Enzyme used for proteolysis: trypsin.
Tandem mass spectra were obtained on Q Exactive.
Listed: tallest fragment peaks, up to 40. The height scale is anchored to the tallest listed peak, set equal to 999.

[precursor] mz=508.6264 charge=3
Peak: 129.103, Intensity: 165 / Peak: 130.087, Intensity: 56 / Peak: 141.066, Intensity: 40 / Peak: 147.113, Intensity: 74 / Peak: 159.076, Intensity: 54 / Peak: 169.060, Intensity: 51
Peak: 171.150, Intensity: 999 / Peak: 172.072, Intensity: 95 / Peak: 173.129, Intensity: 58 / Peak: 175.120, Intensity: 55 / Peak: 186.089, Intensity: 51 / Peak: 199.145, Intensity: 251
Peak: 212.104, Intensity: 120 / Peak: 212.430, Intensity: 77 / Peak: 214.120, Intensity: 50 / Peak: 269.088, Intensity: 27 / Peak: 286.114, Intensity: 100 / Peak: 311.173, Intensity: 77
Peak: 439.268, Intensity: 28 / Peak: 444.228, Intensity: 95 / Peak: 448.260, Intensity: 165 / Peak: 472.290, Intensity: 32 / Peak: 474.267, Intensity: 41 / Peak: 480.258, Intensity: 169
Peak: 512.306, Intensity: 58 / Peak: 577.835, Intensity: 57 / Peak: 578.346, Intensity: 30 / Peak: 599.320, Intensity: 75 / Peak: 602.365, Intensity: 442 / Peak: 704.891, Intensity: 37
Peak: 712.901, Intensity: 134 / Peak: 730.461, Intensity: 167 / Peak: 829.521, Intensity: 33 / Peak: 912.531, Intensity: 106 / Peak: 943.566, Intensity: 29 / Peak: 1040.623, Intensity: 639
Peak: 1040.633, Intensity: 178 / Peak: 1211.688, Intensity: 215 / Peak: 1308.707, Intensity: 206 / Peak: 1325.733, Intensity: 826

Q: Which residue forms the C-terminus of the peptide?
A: Lysine, i.e. K.

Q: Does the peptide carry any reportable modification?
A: No modifications to list.

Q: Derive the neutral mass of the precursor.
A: Applying (m/z − 1.00728) × 3 yields 1522.857 Da.

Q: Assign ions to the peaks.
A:
y1-H2O: 129.103
y1-NH3: 130.087
y1: 147.113
a2: 171.150
internal-NG: 172.072
b2: 199.145
internal-NP: 212.104
internal-VN: 214.120
internal-NGN: 286.114
internal-PNV: 311.173
internal-PNVK: 439.268
y8(2+): 472.290
y9-NH3(2+): 512.306
y10(2+): 577.835
y5: 602.365
y13(2+): 712.901
y6: 730.461
y7: 829.521
y8: 943.566
y9: 1040.623
y11: 1211.688
y12-NH3: 1308.707
y12: 1325.733

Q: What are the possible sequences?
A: VVNGNPNVKPTTRK (99%)

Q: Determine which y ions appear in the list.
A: y1, y5, y6, y7, y8, y9, y10, y11, y12 and y13.

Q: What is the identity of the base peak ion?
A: The peak at m/z 171.150 belongs to a2, i.e. the first 2 residues (VV), charge 1+, minus CO.

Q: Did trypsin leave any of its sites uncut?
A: 1 missed: after R13.

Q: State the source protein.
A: Catabolite control protein A (ccpA, P25144), residues 23 to 36.